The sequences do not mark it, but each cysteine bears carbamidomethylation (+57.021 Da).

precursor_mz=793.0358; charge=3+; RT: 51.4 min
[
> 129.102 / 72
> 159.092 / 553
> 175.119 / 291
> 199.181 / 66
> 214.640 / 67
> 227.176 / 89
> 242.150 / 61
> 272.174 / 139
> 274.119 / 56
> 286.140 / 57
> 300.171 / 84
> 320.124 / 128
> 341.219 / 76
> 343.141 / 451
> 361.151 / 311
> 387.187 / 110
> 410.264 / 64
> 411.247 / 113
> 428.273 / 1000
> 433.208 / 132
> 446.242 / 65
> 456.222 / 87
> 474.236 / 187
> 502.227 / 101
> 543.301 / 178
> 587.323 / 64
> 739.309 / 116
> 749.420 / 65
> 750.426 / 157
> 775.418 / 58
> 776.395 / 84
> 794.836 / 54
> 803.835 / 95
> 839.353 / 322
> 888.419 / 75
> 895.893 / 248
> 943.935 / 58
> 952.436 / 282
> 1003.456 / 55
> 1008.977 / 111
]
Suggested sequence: SSWILLAESNSADDETDDPRR 99%
Modified residues: none; Calculated mass: 2376.0830 Da; Error: +1.1 ppm; Explained intensity: 83%; Taxon: Homo sapiens; Precursor neutral mass: 2376.086 Da; Residues the ladder does not order: S1-W3, S9-D13, E15-D17, P19-R20
Peaks accounted for: y3 = 428.27, imm W = 159.09, b3-H2O = 343.14, y15^2 = 839.35, b3 = 361.15, y1 = 175.12, y17^2 = 952.44, y16^2 = 895.89, b4 = 474.24, y4 = 543.30, int(WI-CO) = 272.17, y13^2 = 739.31, y3-NH3 = 411.25, y18^2 = 1008.98, y8^2 = 502.23, y14^2 = 803.84, int(IL) = 227.18, b4-H2O = 456.22, int(WI) = 300.17, y7 = 888.42, y3^2 = 214.64, int(IL-CO) = 199.18, a4 = 446.24, b5 = 587.32, y3-H2O = 410.26, int(SW) = 274.12, y14-H2O^2 = 794.84

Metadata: Origin (species): Homo sapiens. Sample conditions: clinical group: histologically normal; time: adult; material: monocytes; extract: basic reversed-phase peptide fractionation; method: basic reversed-phase fractionation, LTQ Orbitrap Elite; fraction: 10. The experiment used HCD for fragmentation.